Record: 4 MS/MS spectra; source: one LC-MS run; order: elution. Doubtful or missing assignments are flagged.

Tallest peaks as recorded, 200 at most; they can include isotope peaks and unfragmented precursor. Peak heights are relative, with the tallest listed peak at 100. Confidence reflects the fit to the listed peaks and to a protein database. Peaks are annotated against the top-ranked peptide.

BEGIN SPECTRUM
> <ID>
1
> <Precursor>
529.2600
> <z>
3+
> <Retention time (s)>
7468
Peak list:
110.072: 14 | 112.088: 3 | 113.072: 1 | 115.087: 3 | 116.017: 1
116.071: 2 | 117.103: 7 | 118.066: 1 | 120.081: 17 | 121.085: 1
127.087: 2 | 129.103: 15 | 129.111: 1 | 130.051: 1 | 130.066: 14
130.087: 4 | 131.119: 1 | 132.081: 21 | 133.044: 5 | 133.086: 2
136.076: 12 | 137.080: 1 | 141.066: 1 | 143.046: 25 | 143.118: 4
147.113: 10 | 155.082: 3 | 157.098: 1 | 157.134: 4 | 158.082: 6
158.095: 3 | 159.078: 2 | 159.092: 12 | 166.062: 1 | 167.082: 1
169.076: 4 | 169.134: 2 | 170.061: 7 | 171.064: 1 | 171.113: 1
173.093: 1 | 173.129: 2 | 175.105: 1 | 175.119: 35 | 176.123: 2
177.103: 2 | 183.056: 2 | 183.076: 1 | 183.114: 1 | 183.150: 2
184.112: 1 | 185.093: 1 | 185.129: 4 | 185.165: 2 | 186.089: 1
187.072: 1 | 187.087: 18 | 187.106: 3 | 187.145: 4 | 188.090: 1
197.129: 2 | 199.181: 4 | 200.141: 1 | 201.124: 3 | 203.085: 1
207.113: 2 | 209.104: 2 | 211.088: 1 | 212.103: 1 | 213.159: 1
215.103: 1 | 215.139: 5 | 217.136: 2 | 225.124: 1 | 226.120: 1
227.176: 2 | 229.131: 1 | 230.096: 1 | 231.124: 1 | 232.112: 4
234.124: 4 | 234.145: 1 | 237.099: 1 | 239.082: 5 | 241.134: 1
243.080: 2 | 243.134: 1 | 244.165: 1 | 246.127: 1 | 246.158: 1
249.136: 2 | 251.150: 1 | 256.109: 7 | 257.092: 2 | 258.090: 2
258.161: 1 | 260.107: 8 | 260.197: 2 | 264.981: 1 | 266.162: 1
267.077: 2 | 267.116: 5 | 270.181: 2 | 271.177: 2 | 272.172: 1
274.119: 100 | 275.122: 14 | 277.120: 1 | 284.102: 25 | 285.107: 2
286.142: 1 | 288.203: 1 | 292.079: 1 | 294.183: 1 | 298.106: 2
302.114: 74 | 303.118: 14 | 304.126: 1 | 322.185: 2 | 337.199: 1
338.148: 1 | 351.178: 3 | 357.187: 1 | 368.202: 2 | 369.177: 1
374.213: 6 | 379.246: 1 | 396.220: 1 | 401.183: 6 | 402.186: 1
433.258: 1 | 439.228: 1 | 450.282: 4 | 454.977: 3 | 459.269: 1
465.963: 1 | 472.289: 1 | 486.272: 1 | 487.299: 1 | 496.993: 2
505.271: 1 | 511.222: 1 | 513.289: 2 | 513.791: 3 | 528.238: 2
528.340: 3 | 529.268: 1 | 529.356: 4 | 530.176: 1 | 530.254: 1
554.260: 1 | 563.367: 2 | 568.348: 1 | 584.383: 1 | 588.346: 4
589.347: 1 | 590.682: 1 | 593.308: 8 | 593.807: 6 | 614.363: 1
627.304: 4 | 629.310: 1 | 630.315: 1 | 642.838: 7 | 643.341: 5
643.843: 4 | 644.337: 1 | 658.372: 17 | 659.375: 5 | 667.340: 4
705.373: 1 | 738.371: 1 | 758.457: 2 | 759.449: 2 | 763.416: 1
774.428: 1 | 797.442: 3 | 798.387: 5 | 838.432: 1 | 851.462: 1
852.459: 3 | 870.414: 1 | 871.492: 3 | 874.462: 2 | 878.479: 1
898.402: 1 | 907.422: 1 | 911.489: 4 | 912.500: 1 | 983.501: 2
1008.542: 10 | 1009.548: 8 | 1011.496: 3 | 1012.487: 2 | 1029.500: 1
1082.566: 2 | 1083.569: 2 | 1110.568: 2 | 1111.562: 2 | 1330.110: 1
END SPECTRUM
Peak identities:
a2	274.119
b2	302.114
y1	175.119
b2-H2O	284.102
y5	658.372
a2 iso1	275.122
b2 iso1	303.118
immonium W	159.092
y8-NH3	1008.542
y9^2	593.308
int(VC[+57.0215])	260.107
y8-NH3 iso1	1009.548
y10^2	642.838
y9^2 iso1	593.807
b3	401.183
immonium C(cam)	133.044
y5 iso1	659.375
y10^2 iso1	643.341
int(II-CO)	199.181
y10^2 iso2	643.843
int(VC[+57.0215]-CO)	232.112
y7-NH3	911.489
immonium R-NH3	112.088
y6-NH3	797.442
y1-NH3	158.095
y8^2	513.289
int(II)	227.176
y2-NH3	271.177
y1 iso1	176.123
int(C[+57.0215]P)	258.090
int(PNR)	368.202
int(C[+57.0215]PNR)	528.238
b2-H2O iso1	285.107
y7-NH3 iso1	912.500
int(PN)	212.103
int(PNRPC[+57.0215]I)	738.371
y2	288.203
int(C[+57.0215]P-CO)	230.096
b3 iso1	402.186
Match: DWVC[+57.0215]PNRPC[+57.0215]IIR - 0.90
Monoisotopic mass: 1584.7653 Da

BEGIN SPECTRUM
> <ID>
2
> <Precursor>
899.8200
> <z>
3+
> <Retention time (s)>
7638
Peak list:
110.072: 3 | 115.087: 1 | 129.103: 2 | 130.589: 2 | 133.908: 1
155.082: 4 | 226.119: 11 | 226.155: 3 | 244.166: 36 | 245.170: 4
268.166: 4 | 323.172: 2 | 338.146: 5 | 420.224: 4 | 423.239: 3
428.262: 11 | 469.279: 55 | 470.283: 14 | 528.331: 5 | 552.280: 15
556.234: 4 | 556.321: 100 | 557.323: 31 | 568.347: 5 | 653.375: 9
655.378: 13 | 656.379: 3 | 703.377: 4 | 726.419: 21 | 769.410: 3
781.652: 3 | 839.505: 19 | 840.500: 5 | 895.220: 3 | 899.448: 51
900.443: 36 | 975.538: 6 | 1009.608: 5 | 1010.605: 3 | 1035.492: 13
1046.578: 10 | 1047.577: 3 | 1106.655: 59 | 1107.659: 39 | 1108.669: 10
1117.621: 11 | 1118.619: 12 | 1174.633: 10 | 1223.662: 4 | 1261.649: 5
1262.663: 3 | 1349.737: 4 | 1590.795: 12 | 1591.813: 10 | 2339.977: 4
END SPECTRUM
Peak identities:
b5	556.321
y11	1106.655
y4	469.279
y11 iso1	1107.659
y2	244.166
b5 iso1	557.323
y7	726.419
y8	839.505
y4 iso1	470.283
y6	655.378
b11 iso1	1118.619
b16	1590.795
b11	1117.621
b4	428.262
int(QP)	226.119
b12	1174.633
y11 iso2	1108.669
b10	1046.578
b6	653.375
b9	975.538
y5	568.347
y8 iso1	840.500
y10	1009.608
a5	528.331
int(PGL)	268.166
int(QPPP)	420.224
y2 iso1	245.170
int(PG)	155.082
y6 iso1	656.379
y10 iso1	1010.605
b10 iso1	1047.577
y2-H2O	226.155
int(QPP)	323.172
y1-H2O	129.103
Match: RATVQPPPQAAGSSNQPGLLASVPQPK picked at isotope +1 - 0.35; else RATVQPPPQAAGSSN[+0.9840]QPGLLASVPQPK - 0.35; else RATVQPPPQAAGSSNQ[+0.9840]PGLLASVPQPK - 0.20

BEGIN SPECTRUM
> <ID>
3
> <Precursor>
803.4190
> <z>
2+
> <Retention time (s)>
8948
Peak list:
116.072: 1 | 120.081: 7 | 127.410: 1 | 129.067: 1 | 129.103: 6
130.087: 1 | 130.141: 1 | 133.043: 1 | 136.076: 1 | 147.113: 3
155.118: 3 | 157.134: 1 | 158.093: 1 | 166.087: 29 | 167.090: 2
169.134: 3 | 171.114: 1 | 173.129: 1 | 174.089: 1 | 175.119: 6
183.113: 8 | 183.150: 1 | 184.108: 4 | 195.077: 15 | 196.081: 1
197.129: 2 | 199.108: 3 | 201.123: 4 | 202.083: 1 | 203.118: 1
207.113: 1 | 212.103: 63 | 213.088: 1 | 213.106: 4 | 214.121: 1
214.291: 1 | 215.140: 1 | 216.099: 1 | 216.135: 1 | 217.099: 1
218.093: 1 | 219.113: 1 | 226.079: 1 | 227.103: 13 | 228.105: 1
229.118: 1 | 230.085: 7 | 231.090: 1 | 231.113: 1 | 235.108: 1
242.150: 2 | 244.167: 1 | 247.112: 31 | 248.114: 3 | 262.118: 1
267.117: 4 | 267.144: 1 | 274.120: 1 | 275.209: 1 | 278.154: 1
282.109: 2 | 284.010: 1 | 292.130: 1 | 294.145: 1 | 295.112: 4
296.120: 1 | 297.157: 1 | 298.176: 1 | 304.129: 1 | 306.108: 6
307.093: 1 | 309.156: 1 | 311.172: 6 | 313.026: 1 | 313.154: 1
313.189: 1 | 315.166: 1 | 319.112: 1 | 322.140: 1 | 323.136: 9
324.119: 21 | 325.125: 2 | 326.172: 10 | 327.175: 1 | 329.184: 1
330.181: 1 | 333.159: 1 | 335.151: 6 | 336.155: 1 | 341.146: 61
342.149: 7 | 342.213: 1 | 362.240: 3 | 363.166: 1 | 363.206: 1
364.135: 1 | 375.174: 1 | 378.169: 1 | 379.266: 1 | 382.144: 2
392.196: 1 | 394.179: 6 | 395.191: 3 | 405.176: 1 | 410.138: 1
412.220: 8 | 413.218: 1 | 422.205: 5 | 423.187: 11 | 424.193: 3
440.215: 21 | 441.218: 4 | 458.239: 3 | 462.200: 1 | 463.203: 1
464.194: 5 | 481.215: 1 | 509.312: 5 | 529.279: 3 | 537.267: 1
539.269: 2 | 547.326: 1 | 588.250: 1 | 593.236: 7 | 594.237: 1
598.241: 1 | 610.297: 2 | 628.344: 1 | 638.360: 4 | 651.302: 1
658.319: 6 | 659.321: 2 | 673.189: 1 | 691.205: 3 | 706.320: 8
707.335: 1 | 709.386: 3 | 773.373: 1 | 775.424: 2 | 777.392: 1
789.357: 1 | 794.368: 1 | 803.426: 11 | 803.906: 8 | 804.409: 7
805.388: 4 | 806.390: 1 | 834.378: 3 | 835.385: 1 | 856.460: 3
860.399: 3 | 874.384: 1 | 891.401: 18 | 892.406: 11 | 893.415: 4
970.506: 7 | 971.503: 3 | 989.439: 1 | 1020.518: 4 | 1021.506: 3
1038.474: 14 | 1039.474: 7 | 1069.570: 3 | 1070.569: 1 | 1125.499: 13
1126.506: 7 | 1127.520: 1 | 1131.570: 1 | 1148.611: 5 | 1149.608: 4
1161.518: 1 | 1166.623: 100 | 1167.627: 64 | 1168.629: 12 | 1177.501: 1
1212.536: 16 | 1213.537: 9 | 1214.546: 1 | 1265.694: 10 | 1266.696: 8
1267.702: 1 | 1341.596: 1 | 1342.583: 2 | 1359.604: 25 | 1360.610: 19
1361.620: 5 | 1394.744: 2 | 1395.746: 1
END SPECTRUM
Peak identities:
y10	1166.623
y10 iso1	1167.627
b2	212.103
b3	341.146
b4	440.215
b3-NH3	324.119
b2-NH3	195.077
int(PE)	227.103
y10 iso2	1168.629
b4-NH3	423.187
int(PEV)	326.172
y11	1265.694
b3-H2O	323.136
y11 iso1	1266.696
a4	412.220
y8	970.506
b3 iso1	342.149
immonium F	120.081
y1-H2O	129.103
int(PVNFAE)	658.319
int(PVN)	311.172
y4	509.312
y10-H2O	1148.611
b4-H2O	422.205
int(EV-CO)	201.123
y10-H2O iso1	1149.608
a2	184.108
b2 iso1	213.106
b4 iso1	441.218
y8 iso1	971.503
int(VP-CO)	169.134
y6	709.386
int(PE-CO)	199.108
y1	147.113
y7	856.460
y3	362.240
int(PVNFA)	529.279
y9	1069.570
int(PVNF)	458.239
b4-NH3 iso1	424.193
int(VP)	197.129
y12	1394.744
b3-NH3 iso1	325.125
int(PVNFAE) iso1	659.321
int(NF)	262.118
int(EV)	229.118
y9 iso1	1070.569
int(FS-CO)	207.113
y1-NH3	130.087
int(SK)	216.135
int(NFAE)	462.200
y12 iso1	1395.746
y11 iso2	1267.702
y2	275.209
int(PEV) iso1	327.175
int(FSK)	363.206
int(FS)	235.108
b5	537.267
int(NFA)	333.159
int(FS-H2O)	217.099
a3	313.154
int(PE) iso1	228.105
b2-NH3 iso1	196.081
int(FA)	219.113
int(VN)	214.121
Match: NPEVPVNFAEFSKK - 0.99
Monoisotopic mass: 1604.8199 Da
Probable second peptide in the scan: VM[+15.9949]FSSFGQIEEC[+57.0215]R, 2+, precursor 803.36. Ions: y1 175.119, b2 247.112, y2 335.151, b3 394.179, y3 464.194, b4 481.215, y4 593.236, y5 706.320, y6 834.378, y7 891.401, y8 1038.474, y9 1125.499, y10 1212.536, y11 1359.604

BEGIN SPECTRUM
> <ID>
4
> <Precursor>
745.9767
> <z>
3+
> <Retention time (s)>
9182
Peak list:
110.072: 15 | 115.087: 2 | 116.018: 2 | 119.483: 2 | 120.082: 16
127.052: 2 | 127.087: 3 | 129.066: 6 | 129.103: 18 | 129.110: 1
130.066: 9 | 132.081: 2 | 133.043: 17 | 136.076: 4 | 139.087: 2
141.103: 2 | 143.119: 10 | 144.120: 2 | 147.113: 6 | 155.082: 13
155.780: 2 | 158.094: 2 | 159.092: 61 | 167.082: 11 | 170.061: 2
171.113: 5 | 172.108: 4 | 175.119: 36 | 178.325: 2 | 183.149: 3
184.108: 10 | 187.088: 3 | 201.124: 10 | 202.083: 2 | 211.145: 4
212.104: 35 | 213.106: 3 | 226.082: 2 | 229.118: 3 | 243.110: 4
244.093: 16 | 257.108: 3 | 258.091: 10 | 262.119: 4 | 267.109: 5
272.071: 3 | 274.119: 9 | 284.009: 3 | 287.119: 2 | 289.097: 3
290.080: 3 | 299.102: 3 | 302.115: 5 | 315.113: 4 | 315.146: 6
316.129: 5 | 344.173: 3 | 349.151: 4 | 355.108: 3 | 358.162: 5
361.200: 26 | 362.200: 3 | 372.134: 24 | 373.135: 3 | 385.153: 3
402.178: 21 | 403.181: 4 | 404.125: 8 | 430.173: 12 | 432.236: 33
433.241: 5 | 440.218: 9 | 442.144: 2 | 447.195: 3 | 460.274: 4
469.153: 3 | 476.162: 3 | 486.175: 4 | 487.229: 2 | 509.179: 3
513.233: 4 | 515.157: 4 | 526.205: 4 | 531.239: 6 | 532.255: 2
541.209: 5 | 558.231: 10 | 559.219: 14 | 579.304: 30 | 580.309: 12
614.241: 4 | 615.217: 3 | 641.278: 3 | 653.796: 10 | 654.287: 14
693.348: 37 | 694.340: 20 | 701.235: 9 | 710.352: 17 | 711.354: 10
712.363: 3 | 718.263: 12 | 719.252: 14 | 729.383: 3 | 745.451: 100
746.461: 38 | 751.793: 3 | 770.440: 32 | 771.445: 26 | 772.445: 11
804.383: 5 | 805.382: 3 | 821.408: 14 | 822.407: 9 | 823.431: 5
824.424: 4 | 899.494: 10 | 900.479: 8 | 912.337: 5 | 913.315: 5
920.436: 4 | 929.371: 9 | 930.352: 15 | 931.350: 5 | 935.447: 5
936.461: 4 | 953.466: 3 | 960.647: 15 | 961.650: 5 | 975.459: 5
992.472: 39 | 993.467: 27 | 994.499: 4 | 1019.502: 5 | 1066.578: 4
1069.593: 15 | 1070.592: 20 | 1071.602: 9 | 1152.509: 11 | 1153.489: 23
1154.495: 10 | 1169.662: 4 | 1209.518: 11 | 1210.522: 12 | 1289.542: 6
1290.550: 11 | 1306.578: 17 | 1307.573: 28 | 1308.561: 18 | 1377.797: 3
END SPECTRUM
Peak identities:
immonium W	159.092
y8	992.472
y5	693.348
y1	175.119
y3	432.236
y4	579.304
y11 iso1	1307.573
y8 iso1	993.467
y2	361.200
int(PGC[+57.0215]G)	372.134
a4	402.178
y11	1306.578
immonium C(cam)	133.043
b3	244.093
immonium F	120.082
b8	930.352
y6	821.408
int(PG)	155.082
y4 iso1	580.309
b6	718.263
b4	430.173
y10 iso1	1210.522
y9	1152.509
y10	1209.518
y11^2	653.796
int(C[+57.0215]P)	258.091
b5	558.231
int(DW-CO)	274.119
b6-NH3	701.235
y6 iso1	822.407
b2	129.066
int(WQ)	315.146
y11-NH3	1289.542
int(DW)	302.115
b8-NH3	913.315
y6-NH3	804.383
b8-H2O	912.337
b5-NH3	541.209
y7	935.447
y3 iso1	433.241
b8 iso1	931.350
int(PGC[+57.0215]GNQ)	614.241
int(NF)	262.119
int(PGC[+57.0215]GN)	486.175
a4 iso1	403.181
int(PGC[+57.0215])	315.113
int(NQ)	243.110
int(PGC[+57.0215]G) iso1	373.135
y2-NH3	344.173
y6-NH3 iso1	805.382
int(QC[+57.0215])	289.097
y2 iso1	362.200
int(PG-CO)	127.087
b3-H2O	226.082
y1-NH3	158.094
Match: AGDWQC[+57.0215]PN[+0.9840]PGC[+57.0215]GNQNFAWR - 0.70; else AGDWQ[+0.9840]C[+57.0215]PNPGC[+57.0215]GNQNFAWR - 0.25
Too few site-determining ions to place the modification firmly.

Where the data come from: Origin (species): Homo sapiens. Sample details: strain: HEK293T; material: cells; method: Q Exactive, data-dependent MS/MS. The protease here was trypsin. Fragmentation was done with HCD.